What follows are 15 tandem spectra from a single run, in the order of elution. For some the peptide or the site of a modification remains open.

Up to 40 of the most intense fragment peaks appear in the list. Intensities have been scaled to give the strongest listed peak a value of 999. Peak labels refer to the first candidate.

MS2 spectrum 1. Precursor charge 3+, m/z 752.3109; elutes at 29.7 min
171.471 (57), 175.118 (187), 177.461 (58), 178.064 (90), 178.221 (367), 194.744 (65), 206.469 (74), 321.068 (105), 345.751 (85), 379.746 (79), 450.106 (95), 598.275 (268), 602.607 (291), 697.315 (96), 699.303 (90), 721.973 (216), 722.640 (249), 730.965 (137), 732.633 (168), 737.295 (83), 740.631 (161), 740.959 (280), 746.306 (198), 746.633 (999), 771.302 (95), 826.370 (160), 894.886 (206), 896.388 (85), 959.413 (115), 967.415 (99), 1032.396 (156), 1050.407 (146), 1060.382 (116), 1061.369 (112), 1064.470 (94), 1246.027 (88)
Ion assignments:
y(1)	175.118
y(5)	697.315
y(9) 2+	598.275
y(14) 3+	602.607
b(2)	321.068
b(3)	450.106
b(8)	1060.382
y(7)-NH3	967.415
y(8)-NH3	1064.470
y(13)-NH3 2+	826.370
y(14)-NH3 2+	894.886
y(15)-NH3 2+	959.413
b(12)-NH3 2+	771.302
b(16)-NH3 2+	1032.396
p-H2O 3+	746.306
p-NH3 3+	746.633
Best candidate: C(cam)C(cam)EHGMRENPMRFSC(cam)QR
Confidence: good
Mass error: +1.7 ppm | Measured neutral mass: 2253.911 Da

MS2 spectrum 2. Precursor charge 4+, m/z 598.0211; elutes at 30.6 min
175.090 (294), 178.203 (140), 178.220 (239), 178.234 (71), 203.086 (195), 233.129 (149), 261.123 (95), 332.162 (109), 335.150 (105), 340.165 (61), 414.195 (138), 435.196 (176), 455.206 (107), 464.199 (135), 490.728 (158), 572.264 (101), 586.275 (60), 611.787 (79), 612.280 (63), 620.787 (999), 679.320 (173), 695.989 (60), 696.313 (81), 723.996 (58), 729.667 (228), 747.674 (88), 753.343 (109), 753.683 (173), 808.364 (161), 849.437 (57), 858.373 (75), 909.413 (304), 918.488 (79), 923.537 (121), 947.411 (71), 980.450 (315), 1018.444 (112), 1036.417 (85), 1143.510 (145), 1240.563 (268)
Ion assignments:
y(2)	335.150
y(3)	464.199
y(5)	679.320
y(5) 2+	340.165
y(6)	808.364
y(7)	909.413
y(7) 2+	455.206
y(8)	980.450
y(8) 2+	490.728
y(9)	1143.510
y(9) 2+	572.264
y(10)	1240.563
y(10) 2+	620.787
y(10) 3+	414.195
y(14) 2+	858.373
y(17) 3+	695.989
y(18) 3+	729.667
y(19) 3+	753.343
b(2)	203.086
b(9)	1036.417
y(10)-H2O 2+	611.787
y(10)-NH3 2+	612.280
b(12)-H2O 2+	696.313
a(2)	175.090
PY-CO internal	233.129
PY internal	261.123
PYA internal	332.162
y(19) 3+ M+1	753.683
Best candidate: MATNQKDC(cam)SLPYATESKEC(cam)R
Confidence: firm
Mass error: +1.9 ppm | Measured neutral mass: 2388.055 Da

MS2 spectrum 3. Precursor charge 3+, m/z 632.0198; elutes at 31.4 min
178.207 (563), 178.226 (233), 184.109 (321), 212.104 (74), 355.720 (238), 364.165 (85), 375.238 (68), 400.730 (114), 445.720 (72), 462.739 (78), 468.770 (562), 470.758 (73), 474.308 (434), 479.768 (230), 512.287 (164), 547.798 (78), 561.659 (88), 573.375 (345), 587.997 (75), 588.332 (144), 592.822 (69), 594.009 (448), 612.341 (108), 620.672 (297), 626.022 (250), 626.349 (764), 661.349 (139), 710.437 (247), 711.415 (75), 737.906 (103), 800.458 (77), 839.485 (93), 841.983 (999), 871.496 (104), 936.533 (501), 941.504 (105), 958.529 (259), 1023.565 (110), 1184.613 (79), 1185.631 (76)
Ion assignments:
y(3)	375.238
y(4)	474.308
y(5)	573.375
y(6)	710.437
y(6) 2+	355.720
y(7)	839.485
y(8)	936.533
y(8) 2+	468.770
y(9)	1023.565
y(9) 2+	512.287
y(15) 2+	841.983
y(15) 3+	561.659
y(16) 3+	594.009
b(2)	212.104
b(7)	800.458
b(7) 2+	400.730
b(8)	871.496
b(9)	958.529
b(9) 2+	479.768
b(11) 2+	592.822
b(12) 2+	661.349
b(9)-NH3	941.504
b(9)-H2O 2+	470.758
a(2)	184.109
p-H2O 3+	626.022
p-NH3 3+	626.349
PEH internal	364.165
Best candidate: NPPVRVHASPEHVVVTR
Confidence: firm
Mass error: +2.2 ppm | Measured neutral mass: 1893.038 Da

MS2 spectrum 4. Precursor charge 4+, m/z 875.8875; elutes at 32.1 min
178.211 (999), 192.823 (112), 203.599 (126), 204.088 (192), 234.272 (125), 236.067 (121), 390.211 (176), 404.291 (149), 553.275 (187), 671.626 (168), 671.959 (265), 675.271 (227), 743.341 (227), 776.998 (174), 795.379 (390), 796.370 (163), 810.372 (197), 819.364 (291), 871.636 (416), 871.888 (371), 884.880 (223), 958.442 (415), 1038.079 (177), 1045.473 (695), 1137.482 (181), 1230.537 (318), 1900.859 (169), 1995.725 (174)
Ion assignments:
y(3)	390.211
y(4)	553.275
y(6)	795.379
y(7)	958.442
y(8)	1045.473
b(5)	675.271
b(22) 3+	819.364
b(15)-NH3 2+	884.880
p-NH3 4+	871.636
p-NH3 4+ M+1	871.888
Best candidate: GWRC(cam)DNC(cam)RRPGGEPSPEGTTGQSYNQYSQR
Confidence: tentative
Measured neutral mass: 3499.521 Da

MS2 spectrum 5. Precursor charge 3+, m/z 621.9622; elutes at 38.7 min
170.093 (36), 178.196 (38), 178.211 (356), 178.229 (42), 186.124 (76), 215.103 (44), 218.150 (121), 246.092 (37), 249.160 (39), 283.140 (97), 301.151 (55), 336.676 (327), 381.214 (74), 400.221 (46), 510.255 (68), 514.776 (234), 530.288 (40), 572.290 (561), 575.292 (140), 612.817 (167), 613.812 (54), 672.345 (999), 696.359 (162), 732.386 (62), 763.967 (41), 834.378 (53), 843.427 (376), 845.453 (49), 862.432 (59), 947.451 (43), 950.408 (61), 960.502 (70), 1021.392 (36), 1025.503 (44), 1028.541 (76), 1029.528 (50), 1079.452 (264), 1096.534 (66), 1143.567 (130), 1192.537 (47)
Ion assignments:
y(5)	575.292
y(6)	672.345
y(6) 2+	336.676
b(2)	246.092
b(8)	950.408
b(9)	1079.452
b(10)	1192.537
y(9)-H2O	1025.503
PGQ internal	283.140
Best candidate: NMKSISC(cam)EEIPGQQSR
Confidence: good
Mass error: +1.8 ppm | Measured neutral mass: 1862.865 Da

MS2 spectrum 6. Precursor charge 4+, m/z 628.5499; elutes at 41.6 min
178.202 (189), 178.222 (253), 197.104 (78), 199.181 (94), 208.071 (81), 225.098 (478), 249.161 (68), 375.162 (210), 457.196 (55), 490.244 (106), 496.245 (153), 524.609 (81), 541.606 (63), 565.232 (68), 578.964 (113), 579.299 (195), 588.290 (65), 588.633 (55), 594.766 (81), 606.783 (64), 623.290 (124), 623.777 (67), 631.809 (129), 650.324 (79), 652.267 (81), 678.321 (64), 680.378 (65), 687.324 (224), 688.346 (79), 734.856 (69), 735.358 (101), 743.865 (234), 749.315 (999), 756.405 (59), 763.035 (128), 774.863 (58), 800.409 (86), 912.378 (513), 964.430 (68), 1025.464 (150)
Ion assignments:
y(4)	565.232
y(5)	652.267
y(6)	749.315
y(6) 2+	375.162
y(7)	912.378
y(8)	1025.464
y(19) 3+	763.035
b(2)	225.098
b(10) 2+	594.766
b(12) 2+	687.324
b(13) 2+	743.865
b(13) 3+	496.245
b(14) 2+	800.409
b(15) 3+	588.290
b(12)-H2O 2+	678.321
b(13)-H2O 2+	734.856
b(13)-NH3 2+	735.358
a(2)	197.104
Best candidate: SHSFRAVC(cam)QDGKLIYPSC(cam)EEK
Confidence: good
Mass error: +0.9 ppm | Measured neutral mass: 2510.170 Da

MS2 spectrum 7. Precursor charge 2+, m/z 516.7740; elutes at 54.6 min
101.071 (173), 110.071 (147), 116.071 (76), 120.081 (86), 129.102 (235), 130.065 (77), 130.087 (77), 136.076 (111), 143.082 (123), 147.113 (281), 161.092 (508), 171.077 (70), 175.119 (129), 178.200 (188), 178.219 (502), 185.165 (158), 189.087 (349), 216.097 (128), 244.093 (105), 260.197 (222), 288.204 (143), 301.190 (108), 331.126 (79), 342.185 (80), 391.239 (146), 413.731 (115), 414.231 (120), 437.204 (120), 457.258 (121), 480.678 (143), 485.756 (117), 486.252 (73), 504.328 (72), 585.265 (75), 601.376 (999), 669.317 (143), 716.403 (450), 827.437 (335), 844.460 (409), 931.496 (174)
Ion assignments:
y(1)	147.113
y(2)	260.197
y(3)	391.239
y(4)	504.328
y(5)	601.376
y(5) 2+	301.190
y(6)	716.403
y(7)	844.460
y(8)	931.496
b(2)	189.087
y(1)-H2O	129.102
y(1)-NH3	130.087
y(7)-NH3	827.437
y(7)-H2O 2+	413.731
b(2)-H2O	171.077
a(2)	161.092
SQ internal	216.097
QD internal	244.093
SQD internal	331.126
PLM internal	342.185
immonium Q	101.071
y(7)-H2O 2+ M+1	414.231
Best candidate: TSQDPLMIK
Confidence: firm
Mass error: +1.3 ppm | Measured neutral mass: 1031.533 Da

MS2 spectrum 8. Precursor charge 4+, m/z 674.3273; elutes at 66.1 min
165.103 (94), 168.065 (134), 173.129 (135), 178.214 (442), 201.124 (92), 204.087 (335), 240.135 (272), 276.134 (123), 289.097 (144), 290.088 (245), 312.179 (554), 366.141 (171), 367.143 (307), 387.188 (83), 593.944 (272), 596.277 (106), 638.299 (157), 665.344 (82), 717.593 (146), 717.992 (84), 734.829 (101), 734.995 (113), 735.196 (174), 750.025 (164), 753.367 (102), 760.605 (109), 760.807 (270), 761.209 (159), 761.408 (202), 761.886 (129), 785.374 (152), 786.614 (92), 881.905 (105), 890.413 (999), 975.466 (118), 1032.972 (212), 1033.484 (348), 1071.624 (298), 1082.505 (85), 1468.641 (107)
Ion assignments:
y(2)	312.179
y(5)	638.299
y(6)	785.374
y(14) 2+	890.413
y(14) 3+	593.944
y(16) 2+	975.466
y(17) 2+	1032.972
y(18) 2+	1082.505
y(8)-NH3	1033.484
y(12)-NH3 2+	753.367
y(14)-NH3 2+	881.905
b(3)-H2O	240.135
TV-CO internal	173.129
TV internal	201.124
C(cam)Q internal	289.097
Best candidate: GTVATTVDGLPC(cam)QAWSHKFPNDHR
Confidence: good
Mass error: +1.2 ppm | Measured neutral mass: 2693.280 Da

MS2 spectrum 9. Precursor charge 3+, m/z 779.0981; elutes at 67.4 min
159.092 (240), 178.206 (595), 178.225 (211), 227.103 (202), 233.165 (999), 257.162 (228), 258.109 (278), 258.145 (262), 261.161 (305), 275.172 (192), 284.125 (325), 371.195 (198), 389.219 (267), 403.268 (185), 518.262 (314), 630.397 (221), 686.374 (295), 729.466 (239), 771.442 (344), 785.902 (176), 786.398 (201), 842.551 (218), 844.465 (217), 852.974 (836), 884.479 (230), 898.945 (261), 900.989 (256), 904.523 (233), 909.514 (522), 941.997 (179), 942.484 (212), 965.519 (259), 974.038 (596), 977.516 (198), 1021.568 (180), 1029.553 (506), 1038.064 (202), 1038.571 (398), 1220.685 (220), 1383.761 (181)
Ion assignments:
y(2)	275.172
y(3)	403.268
y(5)	630.397
y(6)	729.466
y(7)	842.551
y(13) 2+	771.442
y(14) 2+	852.974
y(15) 2+	909.514
y(16) 2+	974.038
y(17) 2+	1038.064
b(2)	261.161
b(3)	389.219
b(4)	518.262
y(2)-H2O	257.162
y(2)-NH3	258.145
y(14)-NH3 2+	844.465
y(16)-NH3 2+	965.519
y(17)-NH3 2+	1029.553
a(2)	233.165
QE internal	258.109
LQE internal	371.195
y(17) 2+ M+1	1038.571
Best candidate: FLQEIYNTNNQKIVNLKQK
Confidence: firm
Mass error: +1.2 ppm | Measured neutral mass: 2334.272 Da

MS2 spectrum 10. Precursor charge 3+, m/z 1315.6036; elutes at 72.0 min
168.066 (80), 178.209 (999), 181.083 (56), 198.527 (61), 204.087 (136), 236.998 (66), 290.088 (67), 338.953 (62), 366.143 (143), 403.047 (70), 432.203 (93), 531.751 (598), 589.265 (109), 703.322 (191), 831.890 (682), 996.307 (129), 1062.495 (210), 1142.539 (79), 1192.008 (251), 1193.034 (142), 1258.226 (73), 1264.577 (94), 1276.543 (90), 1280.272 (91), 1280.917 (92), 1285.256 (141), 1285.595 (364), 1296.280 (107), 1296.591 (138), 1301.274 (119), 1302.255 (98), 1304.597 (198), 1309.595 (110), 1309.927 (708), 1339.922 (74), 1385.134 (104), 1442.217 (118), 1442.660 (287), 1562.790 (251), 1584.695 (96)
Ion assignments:
y(3)	432.203
y(8)	1062.495
y(8) 2+	531.751
y(9) 2+	589.265
y(11) 2+	703.322
y(13) 2+	831.890
y(19) 2+	1192.008
b(13)	1562.790
y(21)-NH3 2+	1276.543
p-H2O 3+	1309.595
p-NH3 3+	1309.927
Best candidate: YAYLLRPSQFHGEPC(cam)NFSDKEVEDC(cam)VTNRPC(cam)R
Confidence: tentative
Measured neutral mass: 3943.789 Da

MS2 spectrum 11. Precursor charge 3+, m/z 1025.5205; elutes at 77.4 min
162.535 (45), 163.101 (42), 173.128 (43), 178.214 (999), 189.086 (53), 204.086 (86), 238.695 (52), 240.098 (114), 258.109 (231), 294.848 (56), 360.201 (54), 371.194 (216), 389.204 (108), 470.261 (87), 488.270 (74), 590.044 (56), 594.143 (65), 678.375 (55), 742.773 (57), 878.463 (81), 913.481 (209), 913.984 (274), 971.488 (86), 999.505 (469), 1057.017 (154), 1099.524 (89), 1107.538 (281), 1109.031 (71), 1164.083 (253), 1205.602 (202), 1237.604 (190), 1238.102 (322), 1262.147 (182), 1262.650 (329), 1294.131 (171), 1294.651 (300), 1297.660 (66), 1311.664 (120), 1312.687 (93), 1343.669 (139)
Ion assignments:
y(11) 2+	678.375
y(16) 2+	913.481
y(18) 2+	999.505
y(19) 2+	1057.017
y(20) 2+	1107.538
y(21) 2+	1164.083
y(22) 2+	1237.604
y(23) 2+	1294.131
y(24) 2+	1343.669
b(2)	189.086
b(4)	389.204
b(5)	488.270
y(22)-CH4SO 2+	1205.602
y(23)-CH4SO 2+	1262.147
b(3)-H2O	258.109
b(4)-H2O	371.194
b(5)-H2O	470.261
y(16) 2+ M+1	913.984
y(22) 2+ M+1	1238.102
y(23)-CH4SO 2+ M+1	1262.650
Best candidate: STSIVIM(ox)LTDGDANVGESRPEKIQENVR
Confidence: good
Mass error: +1.5 ppm | Measured neutral mass: 3073.540 Da

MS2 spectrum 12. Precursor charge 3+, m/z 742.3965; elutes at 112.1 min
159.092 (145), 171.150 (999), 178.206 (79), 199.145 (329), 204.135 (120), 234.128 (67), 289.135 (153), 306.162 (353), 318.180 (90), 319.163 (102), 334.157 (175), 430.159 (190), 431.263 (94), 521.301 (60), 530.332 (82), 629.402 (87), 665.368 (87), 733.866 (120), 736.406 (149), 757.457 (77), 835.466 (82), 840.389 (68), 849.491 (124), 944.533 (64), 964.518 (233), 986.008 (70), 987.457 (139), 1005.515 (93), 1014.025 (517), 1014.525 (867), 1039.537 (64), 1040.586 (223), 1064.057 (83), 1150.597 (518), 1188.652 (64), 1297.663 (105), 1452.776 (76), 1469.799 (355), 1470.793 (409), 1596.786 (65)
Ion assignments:
y(2)	204.135
y(3)	318.180
y(4)	431.263
y(5)	530.332
y(6)	629.402
y(7)	757.457
y(9)	1040.586
y(13)	1469.799
y(19) 2+	1014.025
b(2)	199.145
b(15)	1596.786
y(13)-NH3	1452.776
y(19)-NH3 2+	1005.515
a(2)	171.150
immonium W	159.092
y(19) 2+ M+1	1014.525
y(13) M+1	1470.793
Best candidate: VVGGEDAKPGQFPWQVVLNGK
Confidence: good
Mass error: +1.6 ppm | Measured neutral mass: 2224.168 Da

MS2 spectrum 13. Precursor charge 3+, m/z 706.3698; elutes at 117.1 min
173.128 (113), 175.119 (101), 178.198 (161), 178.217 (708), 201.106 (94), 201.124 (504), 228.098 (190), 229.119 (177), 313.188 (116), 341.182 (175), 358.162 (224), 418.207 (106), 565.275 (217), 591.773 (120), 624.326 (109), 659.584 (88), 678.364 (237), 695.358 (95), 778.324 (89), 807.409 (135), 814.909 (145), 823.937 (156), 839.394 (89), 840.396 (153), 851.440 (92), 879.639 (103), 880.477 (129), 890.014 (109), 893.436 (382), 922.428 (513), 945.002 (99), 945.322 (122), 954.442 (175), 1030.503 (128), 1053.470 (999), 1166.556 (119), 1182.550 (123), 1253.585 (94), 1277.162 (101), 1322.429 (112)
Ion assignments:
y(6) 2+	341.182
y(8)	893.436
y(9)	1030.503
y(12) 2+	695.358
y(14) 2+	823.937
y(15) 2+	880.477
y(16) 2+	945.002
b(2)	229.119
b(3)	358.162
a(2)	201.124
Best candidate: DLEIEKVLFHPDYNISGK
Confidence: good
Mass error: +1.7 ppm | Measured neutral mass: 2116.088 Da
Probably mixed in: ASSIMDELFQDR, 2+, precursor 706.33. Ions: y(1) 175.119, y(3) 418.207, y(4) 565.275, y(5) 678.364, y(7) 922.428, y(8) 1053.470, y(9) 1166.556, y(10) 1253.585

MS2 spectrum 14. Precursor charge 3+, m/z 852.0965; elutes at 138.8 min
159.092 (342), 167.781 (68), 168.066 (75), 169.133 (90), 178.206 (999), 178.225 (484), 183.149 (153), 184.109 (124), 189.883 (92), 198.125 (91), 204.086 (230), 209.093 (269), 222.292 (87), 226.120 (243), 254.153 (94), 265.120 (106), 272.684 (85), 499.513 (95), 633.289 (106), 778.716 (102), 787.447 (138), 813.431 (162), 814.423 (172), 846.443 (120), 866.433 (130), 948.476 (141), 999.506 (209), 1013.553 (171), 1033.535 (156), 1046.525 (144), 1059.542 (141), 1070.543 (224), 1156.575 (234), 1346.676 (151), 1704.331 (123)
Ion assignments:
y(7)	813.431
y(8)	999.506
y(9)	1070.543
y(11)	1346.676
y(16) 2+	948.476
y(20) 2+	1156.575
b(2)-NH3	226.120
PGV internal	254.153
PGVYTD internal	633.289
immonium W	159.092
Best candidate: NKPGVYTDVAYYLAWIREHTAS
Confidence: good
Mass error: +1.0 ppm | Measured neutral mass: 2553.268 Da

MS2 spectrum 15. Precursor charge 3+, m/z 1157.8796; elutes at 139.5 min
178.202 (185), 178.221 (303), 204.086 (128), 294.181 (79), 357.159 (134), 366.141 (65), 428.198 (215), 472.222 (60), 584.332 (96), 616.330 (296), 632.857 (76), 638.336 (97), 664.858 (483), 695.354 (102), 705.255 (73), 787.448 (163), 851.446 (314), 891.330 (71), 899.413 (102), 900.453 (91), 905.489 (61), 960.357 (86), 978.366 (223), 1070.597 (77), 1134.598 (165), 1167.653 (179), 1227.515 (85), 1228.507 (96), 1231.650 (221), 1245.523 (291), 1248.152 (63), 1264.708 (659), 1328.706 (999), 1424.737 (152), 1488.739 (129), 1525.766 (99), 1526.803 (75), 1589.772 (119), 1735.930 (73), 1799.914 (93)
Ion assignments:
y(7)	851.446
y(10)	1134.598
y(11)	1231.650
y(11) 2+	616.330
y(12)	1328.706
y(12) 2+	664.858
y(13)	1488.739
y(14)	1589.772
y(16)	1799.914
y(16) 2+	900.453
b(6)	705.255
b(7)	891.330
b(8)	978.366
b(11)	1245.523
y(7)-CH4SO	787.448
y(10)-CH4SO	1070.597
y(11)-CH4SO	1167.653
y(11)-CH4SO 2+	584.332
y(12)-CH4SO	1264.708
y(12)-CH4SO 2+	632.857
y(13)-CH4SO	1424.737
y(16)-CH4SO	1735.930
b(8)-H2O	960.357
b(11)-H2O	1227.515
b(11)-NH3	1228.507
PVC(cam) internal	357.159
PVC(cam)A internal	428.198
PITC(cam) internal	472.222
PVC(cam)API internal	638.336
Best candidate: C(cam)TEEGQWSPGIPVC(cam)APITC(cam)PPPSVPM(ox)FATLR
Confidence: good
Mass error: +1.1 ppm | Measured neutral mass: 3470.617 Da

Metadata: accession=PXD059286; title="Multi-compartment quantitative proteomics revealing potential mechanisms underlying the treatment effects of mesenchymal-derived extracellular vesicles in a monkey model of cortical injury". Sample source (organism): Macaca mulatta. Proteins were subjected to digestion with trypsin. Instrument: Orbitrap Fusion Lumos; fragmentation: HCD.